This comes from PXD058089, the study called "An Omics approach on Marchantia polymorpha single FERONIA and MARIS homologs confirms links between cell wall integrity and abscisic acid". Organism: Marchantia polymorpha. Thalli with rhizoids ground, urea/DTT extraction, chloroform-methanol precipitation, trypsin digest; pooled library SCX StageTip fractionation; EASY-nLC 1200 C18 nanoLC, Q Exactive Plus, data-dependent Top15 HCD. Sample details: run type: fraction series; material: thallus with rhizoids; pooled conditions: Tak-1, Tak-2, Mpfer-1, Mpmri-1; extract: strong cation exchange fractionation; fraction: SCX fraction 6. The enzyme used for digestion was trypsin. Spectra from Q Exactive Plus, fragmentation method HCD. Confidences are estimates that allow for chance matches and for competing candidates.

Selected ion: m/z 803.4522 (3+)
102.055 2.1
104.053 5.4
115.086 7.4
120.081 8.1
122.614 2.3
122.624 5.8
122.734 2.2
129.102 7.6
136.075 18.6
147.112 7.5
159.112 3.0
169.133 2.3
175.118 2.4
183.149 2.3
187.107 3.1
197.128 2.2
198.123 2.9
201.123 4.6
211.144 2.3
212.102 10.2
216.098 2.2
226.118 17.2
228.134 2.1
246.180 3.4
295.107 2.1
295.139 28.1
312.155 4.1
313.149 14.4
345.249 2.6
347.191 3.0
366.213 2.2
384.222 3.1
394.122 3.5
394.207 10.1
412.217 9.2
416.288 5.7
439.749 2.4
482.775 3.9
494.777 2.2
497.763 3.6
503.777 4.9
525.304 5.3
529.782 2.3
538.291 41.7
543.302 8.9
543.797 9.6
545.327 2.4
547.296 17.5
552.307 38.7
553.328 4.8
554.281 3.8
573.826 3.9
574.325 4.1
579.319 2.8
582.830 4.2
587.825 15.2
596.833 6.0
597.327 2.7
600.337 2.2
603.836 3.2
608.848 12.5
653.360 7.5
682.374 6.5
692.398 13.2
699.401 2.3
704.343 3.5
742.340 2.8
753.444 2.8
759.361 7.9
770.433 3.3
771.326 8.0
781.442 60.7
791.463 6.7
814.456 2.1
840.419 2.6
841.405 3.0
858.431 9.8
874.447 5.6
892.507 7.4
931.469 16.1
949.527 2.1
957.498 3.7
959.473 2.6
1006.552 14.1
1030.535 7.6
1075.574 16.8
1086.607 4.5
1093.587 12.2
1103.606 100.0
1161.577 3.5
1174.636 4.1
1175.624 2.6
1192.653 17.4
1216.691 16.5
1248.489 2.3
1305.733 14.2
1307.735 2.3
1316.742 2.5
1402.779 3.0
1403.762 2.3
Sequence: KPVDIEVPQSVLPNTVFEAVVK - almost certain
PTMs: none; Molecular formula: C111H182N26O33; Monoisotopic mass: 2407.3363 Da; Precursor mass error: -0.6 ppm; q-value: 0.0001; Organism: Marchantia polymorpha
Identified fragments: 102.055 (Imm-E), 120.081 (Imm-F), 129.102 (y1-H2O), 147.112 (y1), 159.112 (internal SV-CO), 169.133 (internal PV-CO), 183.149 (internal LP-CO), 187.107 (internal SV), 197.128 (internal PV), 198.123 (internal PQ-CO), 201.123 (internal TV), 211.144 (internal LP), 212.102 (internal PN), 216.098 (internal QS), 226.118 (internal PQ), 246.180 (y2), 295.139 (internal PQS-H2O), 312.155 (internal PVD), 313.149 (internal PQS), 345.249 (y3), 412.217 (internal VPQS), 416.288 (y4), 439.749 (b8²⁺), 494.777 (b9-H2O²⁺), 503.777 (b9²⁺), 525.304 (internal PQSVL), 538.291 (b10-H2O²⁺), 543.302 (y10-H2O²⁺), 543.797 (y10-NH3²⁺), 545.327 (y5), 547.296 (b10²⁺), 552.307 (y10²⁺), 553.328 (b5), 554.281 (internal PVDIE), 587.825 (b11-H2O²⁺), 596.833 (b11²⁺), 600.337 (y11-NH3²⁺), 608.848 (y11²⁺), 682.374 (b6), 692.398 (y6), 753.444 (a7), 781.442 (b7), 791.463 (y7), 814.456 (y15²⁺), 892.507 (y8), 1006.552 (b9), 1075.574 (b10-H2O), 1093.587 (b10), 1103.606 (y10), 1174.636 (b11-H2O), 1175.624 (b11-NH3), 1192.653 (b11), 1216.691 (y11), 1305.733 (b12), 1402.779 (b13)